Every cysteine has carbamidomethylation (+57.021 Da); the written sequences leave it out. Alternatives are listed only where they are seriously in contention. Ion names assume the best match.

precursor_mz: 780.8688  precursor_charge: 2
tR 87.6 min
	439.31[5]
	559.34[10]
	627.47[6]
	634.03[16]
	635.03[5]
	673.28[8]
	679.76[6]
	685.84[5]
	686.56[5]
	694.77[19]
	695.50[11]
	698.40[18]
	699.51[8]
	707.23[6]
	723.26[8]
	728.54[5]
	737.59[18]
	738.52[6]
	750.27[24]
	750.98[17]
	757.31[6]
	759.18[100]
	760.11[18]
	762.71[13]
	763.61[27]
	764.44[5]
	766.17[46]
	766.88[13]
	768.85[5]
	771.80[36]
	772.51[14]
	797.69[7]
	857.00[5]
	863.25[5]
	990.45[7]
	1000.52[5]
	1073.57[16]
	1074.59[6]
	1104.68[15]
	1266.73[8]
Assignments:
| m/z | ion |
|---|---|
| 439.31 | b4-H2O |
| 757.31 | b6 |
| 771.80 | prec-H2O^2 |
| 990.45 | y8 |
| 1000.52 | b8 |
| 1104.68 | y9 |
Peptide call: [+43.0058]-NVTVNWQDDEVAK - outside chance

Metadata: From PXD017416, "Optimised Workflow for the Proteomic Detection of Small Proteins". Species of origin: Bacillus subtilis subsp. subtilis str. 168. Recorded for this sample: strain: 168 trp+; material: cells; extract: Lys-C digest; method: LTQ Orbitrap Elite, CID. Fragmentation was carried out by CID. MS2 resolution: low (0.5 m/z tolerance).